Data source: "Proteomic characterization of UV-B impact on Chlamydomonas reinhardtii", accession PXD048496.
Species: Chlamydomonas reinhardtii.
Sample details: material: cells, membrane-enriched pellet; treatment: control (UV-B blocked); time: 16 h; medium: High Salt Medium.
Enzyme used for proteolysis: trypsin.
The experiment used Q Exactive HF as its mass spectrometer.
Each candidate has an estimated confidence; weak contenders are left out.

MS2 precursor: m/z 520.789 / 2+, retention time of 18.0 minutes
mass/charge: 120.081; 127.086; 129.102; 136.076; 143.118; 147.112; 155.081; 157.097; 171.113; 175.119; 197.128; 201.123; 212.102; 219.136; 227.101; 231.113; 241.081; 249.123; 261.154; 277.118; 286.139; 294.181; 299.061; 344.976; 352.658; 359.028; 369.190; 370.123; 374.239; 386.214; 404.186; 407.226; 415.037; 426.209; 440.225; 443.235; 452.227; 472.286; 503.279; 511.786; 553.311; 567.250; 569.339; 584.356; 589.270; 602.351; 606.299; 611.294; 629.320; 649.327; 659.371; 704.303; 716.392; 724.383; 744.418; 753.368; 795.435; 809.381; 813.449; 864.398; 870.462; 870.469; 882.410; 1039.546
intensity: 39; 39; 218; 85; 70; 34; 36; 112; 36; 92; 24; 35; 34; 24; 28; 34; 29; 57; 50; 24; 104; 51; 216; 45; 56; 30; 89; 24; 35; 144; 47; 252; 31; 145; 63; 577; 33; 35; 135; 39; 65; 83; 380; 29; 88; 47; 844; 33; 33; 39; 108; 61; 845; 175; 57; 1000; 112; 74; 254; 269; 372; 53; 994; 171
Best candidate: GLGPGGVELNK
How sure: confident, 99%
PTMs: none; Molecular formula: C45H77N13O15; Calculated monoisotopic mass: 1039.5662 Da; Cleavages seen: 9 of 10; Source protein: Uncharacterized protein (CHLRE_17g738000v5, A0A2K3CRI8); Residues: 137-147
Ion assignments:
147.11  y1
261.15  y2
374.24  y3
503.28  y4
602.35  y5
659.37  y6
716.39  y7
813.45  y8
407.23  y8++
870.47  y9
171.11  b2
129.10  y1-H2O
795.44  y8-H2O
649.33  b8-H2O
143.12  a2
511.79  precursor-H2O++
212.10  internal GPG
286.14  internal GVE